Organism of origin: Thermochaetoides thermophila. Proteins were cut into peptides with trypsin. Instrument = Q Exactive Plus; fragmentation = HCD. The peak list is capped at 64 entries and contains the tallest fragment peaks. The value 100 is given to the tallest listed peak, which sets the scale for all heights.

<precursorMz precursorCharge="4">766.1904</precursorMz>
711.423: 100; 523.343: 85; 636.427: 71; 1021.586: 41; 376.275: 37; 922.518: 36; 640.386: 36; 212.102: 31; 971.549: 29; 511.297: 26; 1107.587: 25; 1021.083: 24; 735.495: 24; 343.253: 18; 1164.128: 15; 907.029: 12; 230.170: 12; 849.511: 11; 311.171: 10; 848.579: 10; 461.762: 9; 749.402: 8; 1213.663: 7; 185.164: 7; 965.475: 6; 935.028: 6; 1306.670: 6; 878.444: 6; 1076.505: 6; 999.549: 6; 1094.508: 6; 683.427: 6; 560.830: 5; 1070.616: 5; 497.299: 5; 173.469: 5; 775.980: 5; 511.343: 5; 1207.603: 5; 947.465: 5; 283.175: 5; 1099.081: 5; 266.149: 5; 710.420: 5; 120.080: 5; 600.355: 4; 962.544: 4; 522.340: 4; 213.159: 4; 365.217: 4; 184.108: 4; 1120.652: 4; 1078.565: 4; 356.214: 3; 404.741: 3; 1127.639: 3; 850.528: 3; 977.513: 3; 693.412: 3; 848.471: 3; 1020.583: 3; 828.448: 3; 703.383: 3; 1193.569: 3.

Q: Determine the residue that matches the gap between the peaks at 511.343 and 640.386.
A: Spacing 129.043 -> glutamate (E), residue mass 129.043.

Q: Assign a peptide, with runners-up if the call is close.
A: (tmt)-LPAEAPNVVEDFK(tmt)ESELVIFK(tmt)
Match confidence: almost certain

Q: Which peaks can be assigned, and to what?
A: 120.080 = immonium F, 184.108 = int PN-CO, 185.164 = int LV-CO, 212.102 = int PN, 213.159 = int LV, 230.170 = cleaved tag, 311.171 = int PNV, 343.253 = b1+, 376.275 = y1+, 511.343 = b3+, 523.343 = y2+, 636.427 = y3+, 640.386 = b4+, 683.427 = a5+, 693.412 = b5-H2O+, 703.383 = int K(tmt)ESE, 711.423 = b5+, 735.495 = y4+, 749.402 = int EDFK(tmt), 775.980 = y9++, 848.579 = y5+, 849.511 = y10++, 907.029 = y11++, 922.518 = b7+, 935.028 = b13++, 962.544 = y12-H2O++, 971.549 = y12++, 999.549 = b14++, 1021.083 = y13++, 1021.586 = b8+, 1070.616 = y14++, 1099.081 = b16-NH3++, 1107.587 = b16++, 1120.652 = b9+, 1127.639 = y15++, 1164.128 = b17++, 1213.663 = b18++

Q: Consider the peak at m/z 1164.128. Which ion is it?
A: m/z 1164.128 is due to b17++, that is, the first 17 residues (LPAEAPNVVEDFKESEL), charge 2+.

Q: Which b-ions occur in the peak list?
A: b1, b3, b4, b5, b7, b8, b9, b13, b14, b16, b17 and b18.